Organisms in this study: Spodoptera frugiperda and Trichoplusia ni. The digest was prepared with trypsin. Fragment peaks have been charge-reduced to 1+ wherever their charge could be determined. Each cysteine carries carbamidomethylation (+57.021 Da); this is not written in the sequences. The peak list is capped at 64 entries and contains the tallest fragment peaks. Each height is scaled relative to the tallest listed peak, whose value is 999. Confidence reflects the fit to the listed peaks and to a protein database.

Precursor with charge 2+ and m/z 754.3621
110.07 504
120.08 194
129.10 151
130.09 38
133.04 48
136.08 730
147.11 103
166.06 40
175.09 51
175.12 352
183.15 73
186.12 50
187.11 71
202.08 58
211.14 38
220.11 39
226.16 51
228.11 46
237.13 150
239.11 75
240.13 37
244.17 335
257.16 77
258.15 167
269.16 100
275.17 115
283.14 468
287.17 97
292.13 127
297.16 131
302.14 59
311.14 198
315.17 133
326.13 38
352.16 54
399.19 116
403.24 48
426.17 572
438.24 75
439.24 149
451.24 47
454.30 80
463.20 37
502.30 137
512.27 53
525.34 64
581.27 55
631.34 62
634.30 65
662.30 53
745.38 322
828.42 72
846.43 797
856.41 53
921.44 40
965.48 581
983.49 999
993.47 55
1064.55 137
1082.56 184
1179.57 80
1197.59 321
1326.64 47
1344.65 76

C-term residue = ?
Residue: arginine (R).

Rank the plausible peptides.
YFDVHTNEVVER, probability 0.99

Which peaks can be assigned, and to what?
y1 175.12
y4 502.30
y5 631.34
y6 745.38
y7 846.43
y8 983.49
y9 1082.56
y10 1197.59
y11 1344.65
b2 311.14
b3 426.17
b5 662.30
y7-H2O 828.42
y8-H2O 965.48
y9-H2O 1064.55
y10-H2O 1179.57
y11-H2O 1326.64
a2 283.14
a5 634.30
int. VH 237.13
int. HT 239.11
int. DVH 352.16
immonium H 110.07
immonium F 120.08
immonium Y 136.08

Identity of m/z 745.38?
The peak at m/z 745.38 belongs to y6, i.e. the last 6 residues (NEVVER), charge 1+.

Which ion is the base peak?
m/z 983.49 is identified as y8, representing the last 8 residues (HTNEVVER), charge 1+.